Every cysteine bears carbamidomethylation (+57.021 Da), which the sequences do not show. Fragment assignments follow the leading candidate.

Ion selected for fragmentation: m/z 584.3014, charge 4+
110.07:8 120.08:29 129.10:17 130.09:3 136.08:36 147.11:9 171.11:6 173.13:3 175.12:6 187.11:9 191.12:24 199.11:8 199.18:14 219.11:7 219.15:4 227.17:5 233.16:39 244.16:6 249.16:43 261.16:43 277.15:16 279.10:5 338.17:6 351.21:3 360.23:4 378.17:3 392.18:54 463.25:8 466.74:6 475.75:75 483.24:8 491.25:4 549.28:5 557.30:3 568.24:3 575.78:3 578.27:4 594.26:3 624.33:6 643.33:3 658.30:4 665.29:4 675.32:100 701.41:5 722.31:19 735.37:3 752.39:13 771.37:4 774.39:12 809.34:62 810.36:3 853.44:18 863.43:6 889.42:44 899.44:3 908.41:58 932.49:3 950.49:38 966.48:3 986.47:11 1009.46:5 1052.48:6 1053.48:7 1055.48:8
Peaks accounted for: 147.11 -> y1, 244.16 -> y2, 191.12 -> y3^2+, 643.33 -> y5, 771.37 -> y6, 899.44 -> y7, 986.47 -> y8, 227.17 -> b2, 129.10 -> y1-H2O, 130.09 -> y1-NH3, 199.18 -> a2, 110.07 -> immonium H, 120.08 -> immonium F
Shortlist: {"IIVNSHSPASSAAISQQDFHPK": "probable"}
PTMs: none
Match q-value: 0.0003
From protein: Ubiquitin carboxyl-terminal hydrolase 24 (Usp24, B1AY13)
Residues: 1603-1624
Neutral mass: 2333.176 Da
Order not fixed by the main ion series: V3-I14, D18-F19
Likely co-fragmented peptide: LYDVPANSMR, 2+, precursor 583.29. Ions: 175.12 -> y1, 277.15 -> b2, 392.18 -> b3, 491.25 -> b4, 578.27 -> y5, 675.32 -> y6, 774.39 -> y7, 889.42 -> y8, 1052.48 -> y9

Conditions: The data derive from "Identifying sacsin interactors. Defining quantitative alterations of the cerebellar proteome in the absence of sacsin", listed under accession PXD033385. Species in the dataset: Homo sapiens and Mus musculus. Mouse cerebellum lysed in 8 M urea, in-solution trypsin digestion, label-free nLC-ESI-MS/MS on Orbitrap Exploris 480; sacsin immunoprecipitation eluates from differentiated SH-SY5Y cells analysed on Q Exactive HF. Conditions of this sample: strain: C57BL/6; material: cerebellum; genotype: Sacs knockout; extract: whole tissue lysate (8 M urea); method: Orbitrap Exploris 480. The peptides result from digestion with trypsin. How were the ions fragmented? By HCD.